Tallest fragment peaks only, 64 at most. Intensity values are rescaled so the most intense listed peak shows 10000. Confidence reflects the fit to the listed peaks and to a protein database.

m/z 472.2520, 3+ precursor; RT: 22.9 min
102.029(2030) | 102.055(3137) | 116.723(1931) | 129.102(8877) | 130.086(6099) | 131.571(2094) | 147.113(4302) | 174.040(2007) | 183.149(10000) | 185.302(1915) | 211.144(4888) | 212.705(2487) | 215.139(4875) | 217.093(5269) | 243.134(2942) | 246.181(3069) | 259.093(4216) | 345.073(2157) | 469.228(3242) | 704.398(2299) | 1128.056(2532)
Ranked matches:
1. PLEEIESNKEVK - very likely
PTMs: none
Share of listed intensity explained: 72%
Bond coverage: 5 of 11
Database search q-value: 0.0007
Observed mass: 1413.734 Da
Stretches of unproven order: P1-L2, I5-E6, S7-E10
Peak annotations: 102.055 E immonium | 129.102 y1-H2O+ | 130.086 y1-NH3+ | 147.113 y1+ | 183.149 a2+ | 211.144 b2+ | 215.139 internal-LE-CO | 243.134 internal-LE | 246.181 y2+ | 259.093 internal-EE | 469.228 b4+ | 704.398 y6+

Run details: The sample was obtained from Methanocaldococcus jannaschii. Sample conditions: material: purified recombinant glutamine amidotransferase, in-gel tryptic peptides; genotype: D110N substitution. Digest: trypsin. For these measurements the instrument was Q Exactive HF.